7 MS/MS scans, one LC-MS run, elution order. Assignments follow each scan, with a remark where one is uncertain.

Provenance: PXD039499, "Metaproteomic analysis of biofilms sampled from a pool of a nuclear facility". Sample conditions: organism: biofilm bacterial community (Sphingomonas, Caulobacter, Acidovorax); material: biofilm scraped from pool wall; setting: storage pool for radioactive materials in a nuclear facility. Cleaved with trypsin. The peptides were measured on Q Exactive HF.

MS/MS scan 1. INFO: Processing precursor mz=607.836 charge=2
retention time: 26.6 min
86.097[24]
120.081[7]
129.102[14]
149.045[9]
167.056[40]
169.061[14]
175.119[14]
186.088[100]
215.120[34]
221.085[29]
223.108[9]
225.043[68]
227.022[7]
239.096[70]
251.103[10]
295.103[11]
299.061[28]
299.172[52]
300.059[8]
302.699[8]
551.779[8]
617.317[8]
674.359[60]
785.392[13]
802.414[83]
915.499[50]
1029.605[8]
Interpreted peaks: 175.119 [y1]; 674.359 [y7]; 802.414 [y8]; 915.499 [y9]; 186.088 [b2]; 299.172 [b3]; 785.392 [y8-17]; 169.061 [b2-17]; 86.097 [immonium L/I]
Suggested sequence: GQLLQGNAASVR at M+1
Probability: 90%

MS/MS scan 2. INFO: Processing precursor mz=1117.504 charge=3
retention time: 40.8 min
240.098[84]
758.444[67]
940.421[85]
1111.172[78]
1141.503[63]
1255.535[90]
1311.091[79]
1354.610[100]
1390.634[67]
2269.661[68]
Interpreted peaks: 940.421 [y8]; 1255.535 [y11]; 1354.610 [y12]; 1311.091 [y25^2+]; 240.098 [b2-17]; 1111.172 [p-18^3+]
Suggested sequence: QQQGEASPAADAGQAKQDDVVDAEFSEVDDTK at M+1
Probability: 60%

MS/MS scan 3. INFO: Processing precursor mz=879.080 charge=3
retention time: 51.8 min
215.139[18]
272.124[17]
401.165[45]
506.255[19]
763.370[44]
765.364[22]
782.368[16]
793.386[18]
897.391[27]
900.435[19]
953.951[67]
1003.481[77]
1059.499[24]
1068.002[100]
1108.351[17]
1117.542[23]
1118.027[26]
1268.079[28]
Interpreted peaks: 763.370 [y7]; 900.435 [y8]; 765.364 [y13^2+]; 953.951 [y16^2+]; 1003.481 [y17^2+]; 1068.002 [y18^2+]; 1117.542 [y19^2+]; 1268.079 [y22^2+]; 272.124 [b3]; 401.165 [b4]; 1059.499 [y18-17^2+]; 793.386 [b14-18^2+]
Suggested sequence: VGDEVEVYVDRVENMHGEAMLSR at M+1
Probability: 90%

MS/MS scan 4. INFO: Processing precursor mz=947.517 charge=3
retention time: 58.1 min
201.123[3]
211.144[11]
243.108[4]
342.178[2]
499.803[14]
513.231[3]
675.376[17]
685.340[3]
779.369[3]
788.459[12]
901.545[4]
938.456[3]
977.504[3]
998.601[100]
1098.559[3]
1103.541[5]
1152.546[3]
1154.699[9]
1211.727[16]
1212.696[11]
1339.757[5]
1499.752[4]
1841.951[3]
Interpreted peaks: 675.376 [y6]; 788.459 [y7]; 901.545 [y8]; 998.601 [y9]; 499.803 [y9^2+]; 1154.699 [y11]; 1211.727 [y12]; 1339.757 [y13]; 1499.752 [b15]; 513.231 [b6-17]; 211.144 [int PL]; 243.108 [int QGG]; 342.178 [int QGGV]
Suggested sequence: ASGTNVATIAHDFTLQGGVPLITLQGTR at M+2
Probability: 90%

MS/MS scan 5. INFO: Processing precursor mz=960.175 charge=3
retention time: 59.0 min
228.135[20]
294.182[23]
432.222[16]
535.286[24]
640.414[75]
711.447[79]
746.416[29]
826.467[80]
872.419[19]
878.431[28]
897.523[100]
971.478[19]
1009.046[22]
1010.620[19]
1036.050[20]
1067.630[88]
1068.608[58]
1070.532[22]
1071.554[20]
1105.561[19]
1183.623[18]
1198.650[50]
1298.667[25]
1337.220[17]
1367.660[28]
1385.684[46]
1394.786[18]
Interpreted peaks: 640.414 [y6]; 711.447 [y7]; 826.467 [y8]; 897.523 [y9]; 1067.630 [y11]; 1198.650 [y12]; 1394.786 [y14]; 746.416 [y15^2+]; 872.419 [b7]; 971.478 [b8]; 1070.532 [b9]; 1183.623 [b10]; 1298.667 [b11]; 1385.684 [b12]; 1367.660 [b12-18]; 294.182 [int PPV]
Suggested sequence: LLETYDHVVIDSPPVMGLADAPLIAAR at M+2
Probability: 90%

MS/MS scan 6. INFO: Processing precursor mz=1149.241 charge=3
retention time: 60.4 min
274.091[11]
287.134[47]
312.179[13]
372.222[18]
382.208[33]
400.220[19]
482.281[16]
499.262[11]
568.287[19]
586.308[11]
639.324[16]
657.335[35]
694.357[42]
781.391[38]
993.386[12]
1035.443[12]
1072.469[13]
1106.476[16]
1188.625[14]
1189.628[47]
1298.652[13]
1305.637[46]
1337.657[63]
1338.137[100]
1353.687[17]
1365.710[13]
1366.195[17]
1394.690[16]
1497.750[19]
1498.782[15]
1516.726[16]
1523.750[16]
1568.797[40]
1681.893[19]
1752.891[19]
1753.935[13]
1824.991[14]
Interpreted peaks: 312.179 [y2]; 482.281 [y4]; 694.357 [y6]; 781.391 [y7]; 1298.652 [y12]; 1497.750 [y14]; 1568.797 [y15]; 1681.893 [y16]; 1752.891 [y17]; 1337.657 [y26^2+]; 287.134 [b4]; 400.220 [b5]; 586.308 [b6]; 657.335 [b7]; 1305.637 [y26-64^2+]; 382.208 [b5-18]; 568.287 [b6-18]; 639.324 [b7-18]; 372.222 [a5]
Suggested sequence: SAAGIWALPDGEAM[+15.9949]YAAALAQATTTTLSPDAVHR at M+2
Probability: 85%
Could also be: SAAGIWALP[+15.9949]DGEAMYAAALAQATTTTLSPDAVHR at M+2 (5%)
These differ only in where the modification sits.

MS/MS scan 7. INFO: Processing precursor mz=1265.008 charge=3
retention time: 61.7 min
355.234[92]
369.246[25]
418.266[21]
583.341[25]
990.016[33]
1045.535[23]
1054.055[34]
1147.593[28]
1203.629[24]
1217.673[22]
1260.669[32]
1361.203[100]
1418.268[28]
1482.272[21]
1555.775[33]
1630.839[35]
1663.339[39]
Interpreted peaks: 418.266 [y4]; 1217.673 [y12]; 1054.055 [y20^2+]; 1203.629 [y23^2+]; 1361.203 [y26^2+]; 355.234 [b4]; 583.341 [b6]; 1630.839 [b31^2+]; 1045.535 [y20-17^2+]; 369.246 [int AALI]
Suggested sequence: VAALIDVM[+15.9949]QISDILSVEGPDSFTRPIYAGNAIATVK at M+2
Probability: 40%
Could also be: VAALIDVM[+15.9949]QISDILSVEGPDSFTRPIYAGN[+0.9840]AIATVK at M+1 (15%)
Deamidation and a 13C precursor both add about 1 Da.